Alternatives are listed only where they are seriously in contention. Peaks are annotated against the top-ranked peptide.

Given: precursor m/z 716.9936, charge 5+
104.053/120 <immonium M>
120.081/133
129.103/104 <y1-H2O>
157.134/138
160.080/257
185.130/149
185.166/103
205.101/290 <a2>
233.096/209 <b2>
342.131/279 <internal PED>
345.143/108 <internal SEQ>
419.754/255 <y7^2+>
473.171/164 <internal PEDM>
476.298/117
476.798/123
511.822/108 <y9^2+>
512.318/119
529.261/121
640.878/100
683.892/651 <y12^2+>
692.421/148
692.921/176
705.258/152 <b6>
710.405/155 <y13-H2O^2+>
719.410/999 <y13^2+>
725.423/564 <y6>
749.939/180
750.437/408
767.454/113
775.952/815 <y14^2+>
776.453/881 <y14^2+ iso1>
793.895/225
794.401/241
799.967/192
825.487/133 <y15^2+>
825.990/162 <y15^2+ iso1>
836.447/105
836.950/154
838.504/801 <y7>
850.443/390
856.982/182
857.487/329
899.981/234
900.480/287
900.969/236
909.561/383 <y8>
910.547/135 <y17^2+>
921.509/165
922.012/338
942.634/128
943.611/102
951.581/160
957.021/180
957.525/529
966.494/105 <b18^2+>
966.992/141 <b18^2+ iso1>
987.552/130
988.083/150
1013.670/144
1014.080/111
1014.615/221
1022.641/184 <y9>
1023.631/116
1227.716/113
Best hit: MTPEDMPIDLILHTPGGLVLASEQIAIALKEHK
Confidence in the match: very likely
Close rivals: none
Modified residues: none | Calculated monoisotopic mass: 3579.9045 Da | Precursor error: +7.6 ppm | Bond coverage: 11 of 32 | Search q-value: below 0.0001 | Protein: ClpP class serine protease (MMP0023, Q6M194) | Location: 79-111 | Protein's organism: Methanococcus maripaludis | Measured neutral mass: 3579.932 Da

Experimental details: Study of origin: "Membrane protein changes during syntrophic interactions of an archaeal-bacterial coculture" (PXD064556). The study's record names Nitratidesulfovibrio vulgaris str. Hildenborough and Methanococcus maripaludis S2. Sample details: material: whole cells; medium: CCMA medium, anaerobic, 37 °C; time: stationary phase. The proteins underwent trypsin digestion. Acquired on Orbitrap Exploris 480 with HCD.